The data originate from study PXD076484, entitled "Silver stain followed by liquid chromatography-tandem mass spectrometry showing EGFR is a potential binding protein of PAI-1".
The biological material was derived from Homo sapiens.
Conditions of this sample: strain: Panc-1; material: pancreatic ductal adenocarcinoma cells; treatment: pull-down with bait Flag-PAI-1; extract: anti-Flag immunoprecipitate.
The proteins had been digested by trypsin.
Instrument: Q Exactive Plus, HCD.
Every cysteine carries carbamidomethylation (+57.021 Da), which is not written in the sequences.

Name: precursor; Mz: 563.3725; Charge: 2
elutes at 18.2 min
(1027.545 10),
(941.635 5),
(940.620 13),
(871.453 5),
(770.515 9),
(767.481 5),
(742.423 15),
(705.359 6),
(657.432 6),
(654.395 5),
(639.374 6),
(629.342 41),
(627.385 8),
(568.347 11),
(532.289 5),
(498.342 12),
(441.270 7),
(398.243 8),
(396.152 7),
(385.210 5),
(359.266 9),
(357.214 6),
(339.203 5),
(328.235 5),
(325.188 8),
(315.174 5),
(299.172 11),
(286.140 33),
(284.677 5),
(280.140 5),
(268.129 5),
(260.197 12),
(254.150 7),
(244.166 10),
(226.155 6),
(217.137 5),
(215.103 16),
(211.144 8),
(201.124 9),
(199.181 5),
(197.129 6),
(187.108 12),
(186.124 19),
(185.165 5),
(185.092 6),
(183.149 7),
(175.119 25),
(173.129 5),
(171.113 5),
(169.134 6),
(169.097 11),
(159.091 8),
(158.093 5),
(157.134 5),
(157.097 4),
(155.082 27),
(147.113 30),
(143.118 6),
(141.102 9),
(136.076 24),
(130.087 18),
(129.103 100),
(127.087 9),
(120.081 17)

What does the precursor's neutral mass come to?
By the relation M = (m/z − 1.00728) × 2, M is 1124.730 Da.

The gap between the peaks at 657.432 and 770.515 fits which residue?
The peaks are 113.083 apart, matching leucine or isoleucine (L/I) with residue mass 113.084.

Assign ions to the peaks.
- 147.113: y1 +K
- 260.197: y2 +I
- 359.266: y3 +V
- 657.432: y6 +NAI
- 770.515: y7 +L
- 940.620: y9 +GL
- 186.124: b2 +GK
- 654.395: b7
- 767.481: b8 +I
- 129.103: y1-18
- 130.087: y1-17
- 169.097: b2-17
- 339.203: b4-17
- 226.155: b5-18^2
- 299.172: int. LNA
- 398.243: int. GLLN

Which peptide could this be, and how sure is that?
GKGLLNAIVIK (0.99)

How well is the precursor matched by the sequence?
We calculate m/z 563.3713, so the error is +2.1 ppm.